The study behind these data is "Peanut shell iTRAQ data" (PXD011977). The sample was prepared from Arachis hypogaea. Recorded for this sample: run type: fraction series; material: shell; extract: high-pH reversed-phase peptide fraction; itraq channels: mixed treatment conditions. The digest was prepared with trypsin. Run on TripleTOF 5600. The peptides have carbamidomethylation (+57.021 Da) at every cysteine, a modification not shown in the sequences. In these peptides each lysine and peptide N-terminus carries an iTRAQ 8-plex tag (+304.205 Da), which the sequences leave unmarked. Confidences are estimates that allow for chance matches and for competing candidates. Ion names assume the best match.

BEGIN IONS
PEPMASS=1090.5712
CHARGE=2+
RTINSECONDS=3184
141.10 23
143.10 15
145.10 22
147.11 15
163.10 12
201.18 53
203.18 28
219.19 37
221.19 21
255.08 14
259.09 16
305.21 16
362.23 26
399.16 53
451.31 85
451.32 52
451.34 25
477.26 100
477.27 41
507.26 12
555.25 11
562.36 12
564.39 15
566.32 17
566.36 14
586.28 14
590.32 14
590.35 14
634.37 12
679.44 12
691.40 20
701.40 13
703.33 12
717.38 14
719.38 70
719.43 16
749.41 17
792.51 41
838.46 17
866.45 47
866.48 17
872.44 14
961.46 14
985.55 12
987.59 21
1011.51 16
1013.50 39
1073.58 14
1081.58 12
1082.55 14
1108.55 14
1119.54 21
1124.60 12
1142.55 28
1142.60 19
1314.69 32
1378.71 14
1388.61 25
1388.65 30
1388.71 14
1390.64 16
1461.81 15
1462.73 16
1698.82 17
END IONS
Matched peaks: 451.32 = y1, 679.44 = y3, 792.51 = y4, 1314.69 = y8, 362.23 = b1, 477.26 = b2, 590.35 = b3, 719.38 = b4, 866.45 = b5, 1142.55 = b7, 1388.65 = b9, 562.36 = a3, 691.40 = a4, 838.46 = a5, 1081.58 = p-H2O²⁺, 305.21 = whole tag
Call: GN(deam)LEFFEMDLLDK
How sure: high, 99%
Modified residues: deamidation on N2
Calculated monoisotopic mass: 2179.1332 Da
Precursor error: -2.5 ppm
Share of listed intensity explained: 35%
Bond coverage: 9 of 12
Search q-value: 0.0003
Precursor neutral mass: 2179.128 Da
Residues the ladder does not order: F6-E7, M8-D9, L11-D12